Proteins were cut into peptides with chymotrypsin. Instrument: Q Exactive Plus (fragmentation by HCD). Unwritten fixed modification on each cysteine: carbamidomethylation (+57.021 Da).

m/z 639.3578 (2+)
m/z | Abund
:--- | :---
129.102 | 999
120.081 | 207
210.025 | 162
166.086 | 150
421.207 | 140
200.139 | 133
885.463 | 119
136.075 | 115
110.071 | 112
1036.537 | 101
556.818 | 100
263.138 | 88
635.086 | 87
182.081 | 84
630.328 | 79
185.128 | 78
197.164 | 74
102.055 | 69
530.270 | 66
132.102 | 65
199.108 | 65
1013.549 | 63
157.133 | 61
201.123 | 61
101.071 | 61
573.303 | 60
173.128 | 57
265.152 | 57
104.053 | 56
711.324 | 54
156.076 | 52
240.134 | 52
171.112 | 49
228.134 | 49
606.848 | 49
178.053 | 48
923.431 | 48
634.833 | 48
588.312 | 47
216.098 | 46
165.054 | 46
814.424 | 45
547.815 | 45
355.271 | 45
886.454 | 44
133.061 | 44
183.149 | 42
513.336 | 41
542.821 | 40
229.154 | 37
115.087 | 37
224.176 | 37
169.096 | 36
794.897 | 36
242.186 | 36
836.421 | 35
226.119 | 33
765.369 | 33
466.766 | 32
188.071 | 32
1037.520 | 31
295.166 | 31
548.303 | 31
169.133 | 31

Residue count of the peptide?
It contains 12 residues.

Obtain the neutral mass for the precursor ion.
1276.701 Da [(m/z − 1.00728) × 2].

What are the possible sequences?
- KILSAN(+0.98)GEAKVF (very likely)

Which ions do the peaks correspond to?
ion	m/z
imm E	102.055
imm F	120.081
y1+	166.086
b2-H2O+	224.176
b2+	242.186
y2+	265.152
b3+	355.271
b5+	513.336
b11-H2O++	547.815
b11-NH3++	548.303
b11++	556.818
y7+	765.369
b8+	814.424
y8+	836.421
b9+	885.463
y9+	923.431
b10+	1013.549
y10+	1036.537

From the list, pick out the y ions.
y1, y2, y7, y8, y9 and y10.

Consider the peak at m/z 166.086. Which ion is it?
The signal at m/z 166.086 corresponds to y1+, namely the last residue (F), charge 1+.